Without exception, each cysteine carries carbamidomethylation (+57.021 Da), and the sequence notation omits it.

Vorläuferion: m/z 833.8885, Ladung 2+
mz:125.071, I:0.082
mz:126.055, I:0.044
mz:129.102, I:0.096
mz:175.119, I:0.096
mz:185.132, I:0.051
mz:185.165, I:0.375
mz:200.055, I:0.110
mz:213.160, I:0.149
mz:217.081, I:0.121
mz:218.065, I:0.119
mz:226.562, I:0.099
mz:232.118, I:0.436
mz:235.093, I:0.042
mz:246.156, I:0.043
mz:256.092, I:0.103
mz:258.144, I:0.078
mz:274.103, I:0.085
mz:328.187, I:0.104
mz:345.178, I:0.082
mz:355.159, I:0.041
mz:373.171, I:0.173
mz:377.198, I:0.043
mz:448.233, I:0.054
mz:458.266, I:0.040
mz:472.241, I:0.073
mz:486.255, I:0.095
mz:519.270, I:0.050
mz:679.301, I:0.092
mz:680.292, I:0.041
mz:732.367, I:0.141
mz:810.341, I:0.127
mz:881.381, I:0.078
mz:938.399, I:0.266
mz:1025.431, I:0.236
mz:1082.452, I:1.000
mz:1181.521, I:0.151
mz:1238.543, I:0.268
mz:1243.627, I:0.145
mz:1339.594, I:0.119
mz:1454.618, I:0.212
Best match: VIDTGVGSGAMCAAMAR
Confidence: 0.99
Modifications: only the fixed ones | Calculated mass: 1665.7637 Da | Backbone bonds with an ion: 15 of 16 | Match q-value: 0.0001 | Neutral mass: 1665.762 Da
Annotation:
mz:125.071, I:0.082, ann:?
mz:126.055, I:0.044, ann:?
mz:129.102, I:0.096, ann:?
mz:175.119, I:0.096, ann:y1
mz:185.132, I:0.051, ann:?
mz:185.165, I:0.375, ann:a2
mz:200.055, I:0.110, ann:?
mz:213.160, I:0.149, ann:b2
mz:217.081, I:0.121, ann:int. DT
mz:218.065, I:0.119, ann:?
mz:226.562, I:0.099, ann:?
mz:232.118, I:0.436, ann:?
mz:235.093, I:0.042, ann:?
mz:246.156, I:0.043, ann:y2
mz:256.092, I:0.103, ann:int. DTG-H2O
mz:258.144, I:0.078, ann:int. TGV
mz:274.103, I:0.085, ann:int. DTG
mz:328.187, I:0.104, ann:b3
mz:345.178, I:0.082, ann:?
mz:355.159, I:0.041, ann:?
mz:373.171, I:0.173, ann:int. DTGV
mz:377.198, I:0.043, ann:y3
mz:448.233, I:0.054, ann:y4
mz:458.266, I:0.040, ann:?
mz:472.241, I:0.073, ann:?
mz:486.255, I:0.095, ann:b5
mz:519.270, I:0.050, ann:y5
mz:679.301, I:0.092, ann:y6
mz:680.292, I:0.041, ann:?
mz:732.367, I:0.141, ann:?
mz:810.341, I:0.127, ann:y7
mz:881.381, I:0.078, ann:y8
mz:938.399, I:0.266, ann:y9
mz:1025.431, I:0.236, ann:y10
mz:1082.452, I:1.000, ann:y11
mz:1181.521, I:0.151, ann:y12
mz:1238.543, I:0.268, ann:y13
mz:1243.627, I:0.145, ann:?
mz:1339.594, I:0.119, ann:y14
mz:1454.618, I:0.212, ann:y15

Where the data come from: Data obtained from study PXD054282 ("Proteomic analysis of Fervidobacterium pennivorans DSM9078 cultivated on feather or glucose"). This sample is of Fervidobacterium pennivorans DSM 9078 origin. Sample details: strain: DSM 9078; genome: CP003260. The proteins were cleaved with trypsin. Instrument of acquisition: Orbitrap Exploris 480.